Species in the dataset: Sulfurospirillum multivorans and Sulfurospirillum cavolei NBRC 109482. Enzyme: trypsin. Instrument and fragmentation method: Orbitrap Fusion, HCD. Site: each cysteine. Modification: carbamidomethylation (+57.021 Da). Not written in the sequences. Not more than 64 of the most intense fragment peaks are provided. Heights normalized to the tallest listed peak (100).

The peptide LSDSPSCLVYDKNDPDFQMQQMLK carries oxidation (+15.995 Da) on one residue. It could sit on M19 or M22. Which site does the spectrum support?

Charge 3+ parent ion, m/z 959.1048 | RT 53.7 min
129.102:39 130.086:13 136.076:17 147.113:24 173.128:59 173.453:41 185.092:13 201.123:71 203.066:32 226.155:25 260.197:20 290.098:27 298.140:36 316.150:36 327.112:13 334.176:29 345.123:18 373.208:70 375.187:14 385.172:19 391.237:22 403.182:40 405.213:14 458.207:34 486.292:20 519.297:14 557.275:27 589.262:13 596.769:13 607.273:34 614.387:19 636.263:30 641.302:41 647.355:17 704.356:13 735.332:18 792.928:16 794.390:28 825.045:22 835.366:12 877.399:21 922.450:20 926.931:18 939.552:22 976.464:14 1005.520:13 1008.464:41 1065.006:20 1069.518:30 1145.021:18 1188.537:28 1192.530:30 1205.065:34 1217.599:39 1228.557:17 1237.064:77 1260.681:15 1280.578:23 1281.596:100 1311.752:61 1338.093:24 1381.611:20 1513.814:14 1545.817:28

Localization to M19 is in line with y3 at 391.237, y4 at 519.297 and y5 at 647.355; localization to M22 is not. Localized to M19: LSDSPSCLVYDKNDPDFQM[+15.9949]QQMLK.

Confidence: secure
Labelled peaks:
- y1, 147.11
- y2, 260.20
- y3, 391.24
- y4, 519.30
- y5, 647.36
- y6, 794.39
- y7, 922.45
- y8, 1069.52
- y10, 1281.60
- y10^2, 641.30
- y14^2, 877.40
- y16^2, 1008.46
- y17^2, 1065.01
- y18^2, 1145.02
- y19^2, 1188.54
- y20^2, 1237.06
- y21^2, 1280.58
- y22^2, 1338.09
- y23^2, 1381.61
- b2, 201.12
- b3, 316.15
- b4, 403.18
- y1-H2O, 129.10
- y1-NH3, 130.09
- y8-CH4SO, 1005.52
- y10-CH4SO, 1217.60
- y16-CH4SO^2, 976.46
- y20-CH4SO^2, 1205.07
- y20-NH3^2, 1228.56
- b3-H2O, 298.14
- b4-H2O, 385.17
- a2, 173.13
- a4, 375.19
- int(SP), 185.09
- int(SD), 203.07
- int(SDS), 290.10
- int(PSC-H2O), 327.11
- int(PSC), 345.12
- int(PSCL), 458.21
- int(PSCLV), 557.28
- immonium Y, 136.08